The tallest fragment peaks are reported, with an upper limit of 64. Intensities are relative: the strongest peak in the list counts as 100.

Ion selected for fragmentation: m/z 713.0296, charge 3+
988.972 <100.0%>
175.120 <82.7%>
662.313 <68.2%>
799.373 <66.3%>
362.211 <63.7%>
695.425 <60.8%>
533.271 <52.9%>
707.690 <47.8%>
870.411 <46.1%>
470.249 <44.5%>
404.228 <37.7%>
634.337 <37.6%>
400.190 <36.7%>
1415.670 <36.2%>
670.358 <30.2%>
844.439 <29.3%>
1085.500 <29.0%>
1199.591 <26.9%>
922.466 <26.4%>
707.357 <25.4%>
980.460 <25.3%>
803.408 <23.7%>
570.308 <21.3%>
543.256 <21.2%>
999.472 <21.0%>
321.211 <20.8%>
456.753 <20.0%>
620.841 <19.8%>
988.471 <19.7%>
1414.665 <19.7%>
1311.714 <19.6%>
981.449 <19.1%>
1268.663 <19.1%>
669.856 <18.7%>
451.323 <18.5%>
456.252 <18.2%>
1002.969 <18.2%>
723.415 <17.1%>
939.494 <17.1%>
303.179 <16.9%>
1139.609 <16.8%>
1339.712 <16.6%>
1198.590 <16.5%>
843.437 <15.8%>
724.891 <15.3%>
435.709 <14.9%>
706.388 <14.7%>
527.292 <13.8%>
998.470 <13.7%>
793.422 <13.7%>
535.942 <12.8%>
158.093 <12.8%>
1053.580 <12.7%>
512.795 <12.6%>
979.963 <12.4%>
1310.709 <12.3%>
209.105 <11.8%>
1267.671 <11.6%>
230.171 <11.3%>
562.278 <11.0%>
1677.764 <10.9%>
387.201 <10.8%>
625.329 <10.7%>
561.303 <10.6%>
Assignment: [TMTpro]-RFDSELSQAHEETQR
Estimated probability: 0.99
Formula: C83[13C]7H142N26[15N]2O32 | Theoretical neutral mass: 2136.0520 Da | Share of listed intensity explained: 66% | Bond coverage: 11 of 14 | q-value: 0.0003 | Organism: Mus musculus | Precursor neutral mass: 2136.067 Da | Residues the ladder does not order: R1-D3, S4-E5
Fragment ions:
175.120	y1
303.179	y2
404.228	y3
533.271	y4
662.313	y5
799.373	y6
400.190	y6^2+
870.411	y7
435.709	y7^2+
998.470	y8
1085.500	y9
543.256	y9^2+
1198.590	y10
1414.665	y12
723.415	b3
362.211	b3^2+
939.494	b5
470.249	b5^2+
1139.609	b7
570.308	b7^2+
1267.671	b8
634.337	b8^2+
669.856	b9^2+
158.093	y1-17
387.201	y3-17
980.460	y8-18
981.449	y8-17
706.388	b3-17
793.422	b4-17
922.466	b5-17
561.303	b7-18^2+
625.329	b8-18^2+
695.425	a3
707.357	precursor-17^3+
209.105	AH internal
670.358	b9^2+ M+1
707.690	precursor-17^3+ M+1

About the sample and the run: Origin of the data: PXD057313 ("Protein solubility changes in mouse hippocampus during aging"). Sample origin: Mus musculus. Experimental condition: run type: fraction series; material: hippocampus; fraction: 27. Proteins were subjected to digestion with trypsin. Precursors were fragmented using HCD; instrument: Orbitrap Exploris 480.